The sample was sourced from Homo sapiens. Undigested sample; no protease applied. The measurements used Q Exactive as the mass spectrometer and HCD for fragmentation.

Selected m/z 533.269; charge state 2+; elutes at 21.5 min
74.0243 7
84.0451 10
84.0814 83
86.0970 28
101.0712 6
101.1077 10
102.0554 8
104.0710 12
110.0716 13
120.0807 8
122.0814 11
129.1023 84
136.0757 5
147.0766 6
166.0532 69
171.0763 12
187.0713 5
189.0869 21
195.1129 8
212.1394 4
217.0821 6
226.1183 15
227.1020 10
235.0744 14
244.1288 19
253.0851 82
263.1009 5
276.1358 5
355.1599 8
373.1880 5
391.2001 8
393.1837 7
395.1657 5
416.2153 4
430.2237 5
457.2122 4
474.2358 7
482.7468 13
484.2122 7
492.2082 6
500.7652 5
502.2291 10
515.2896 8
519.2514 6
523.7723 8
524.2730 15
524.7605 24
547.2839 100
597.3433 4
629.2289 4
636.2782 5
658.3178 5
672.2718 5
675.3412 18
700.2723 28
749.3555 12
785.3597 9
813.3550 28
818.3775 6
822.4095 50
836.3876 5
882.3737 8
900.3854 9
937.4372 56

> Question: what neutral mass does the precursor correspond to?
That works out to 1064.523 Da: (m/z − 1.00728) × 2.

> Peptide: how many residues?
Residue count: 9.

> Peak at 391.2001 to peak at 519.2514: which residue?
The gap amounts to 128.0513; the matching residue is glutamine (Q) at residue mass 128.0586.

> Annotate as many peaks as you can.
y5 547.2839, y6 +Q 675.3412, y7 +F 822.4095, y8 +D 937.4372, b2 +KD 244.1288, b3 +F 391.2001, b4 +Q 519.2514, b7^2 +PSR 430.2237, y1-18 102.0554, y2-18 189.0869, y6-17 658.3178, b2-18 226.1183, b2-17 227.1020, b3-18 373.1880, b4-17 502.2291, a1 101.1077, parent-17^2 524.7605, immonium Q-17 84.0451, immonium K-17 84.0814, immonium Q 101.0712, immonium F 120.0807

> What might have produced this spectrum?
* KDFQPSRST 99%

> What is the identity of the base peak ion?
The peak at m/z 547.2839 is the ion y5, which here means the last 5 residues (PSRST), charge 1+.